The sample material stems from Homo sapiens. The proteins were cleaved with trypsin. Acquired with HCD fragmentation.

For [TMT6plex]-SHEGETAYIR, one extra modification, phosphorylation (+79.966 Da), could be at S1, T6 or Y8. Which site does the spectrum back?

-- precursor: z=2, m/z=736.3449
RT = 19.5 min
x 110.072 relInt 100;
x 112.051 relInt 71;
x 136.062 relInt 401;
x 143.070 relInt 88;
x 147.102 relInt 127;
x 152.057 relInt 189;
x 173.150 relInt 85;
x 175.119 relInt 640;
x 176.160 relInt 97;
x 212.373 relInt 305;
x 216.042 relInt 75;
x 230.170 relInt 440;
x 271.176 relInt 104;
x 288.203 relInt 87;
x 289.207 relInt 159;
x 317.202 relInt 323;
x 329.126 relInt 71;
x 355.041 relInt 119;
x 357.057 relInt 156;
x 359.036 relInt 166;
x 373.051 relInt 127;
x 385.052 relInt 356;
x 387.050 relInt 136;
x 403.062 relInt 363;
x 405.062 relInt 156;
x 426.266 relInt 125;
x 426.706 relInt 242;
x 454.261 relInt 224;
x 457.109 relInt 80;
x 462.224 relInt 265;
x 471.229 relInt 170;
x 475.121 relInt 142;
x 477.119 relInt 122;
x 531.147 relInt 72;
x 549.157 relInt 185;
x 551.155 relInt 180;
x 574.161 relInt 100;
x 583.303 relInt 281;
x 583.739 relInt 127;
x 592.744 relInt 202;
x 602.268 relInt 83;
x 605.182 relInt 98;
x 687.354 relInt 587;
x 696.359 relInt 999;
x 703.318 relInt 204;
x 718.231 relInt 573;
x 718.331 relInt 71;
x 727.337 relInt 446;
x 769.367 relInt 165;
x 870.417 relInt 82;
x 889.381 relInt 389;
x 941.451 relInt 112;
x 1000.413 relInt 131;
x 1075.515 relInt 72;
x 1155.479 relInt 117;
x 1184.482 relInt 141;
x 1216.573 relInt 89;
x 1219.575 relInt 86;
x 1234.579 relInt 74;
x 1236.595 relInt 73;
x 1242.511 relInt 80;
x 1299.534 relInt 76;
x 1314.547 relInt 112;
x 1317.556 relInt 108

The observation of b7^2 at 471.229, y4 at 602.268 and b7 at 941.451 is consistent with Y8 and inconsistent with T6. Y8 accounts for b1 at 317.202, b3 at 583.303 and y7 at 889.381, which S1 cannot do. Site: Y8. Peptide: [TMT6plex]-SHEGETAY[Phospho]IR.

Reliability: very strong, 99%
Marked peaks: 110.072 [imm H]; 175.119 [y1]; 216.042 [imm Y(ph)]; 230.170 [intact tag]; 271.176 [y2-NH3]; 288.203 [y2]; 289.207 [a1]; 317.202 [b1]; 426.266 [a2]; 426.706 [b6-H2O^2]; 454.261 [b2]; 462.224 [b7-H2O^2]; 471.229 [b7^2]; 583.303 [b3]; 583.739 [b8-H2O^2]; 592.744 [b8^2]; 602.268 [y4]; 687.354 [prec-H3PO4^2]; 703.318 [y5]; 727.337 [prec-H2O^2]; 769.367 [b5]; 870.417 [b6]; 889.381 [y7]; 941.451 [b7]; 1000.413 [y8-H2O]; 1155.479 [y9]; 1184.482 [b8]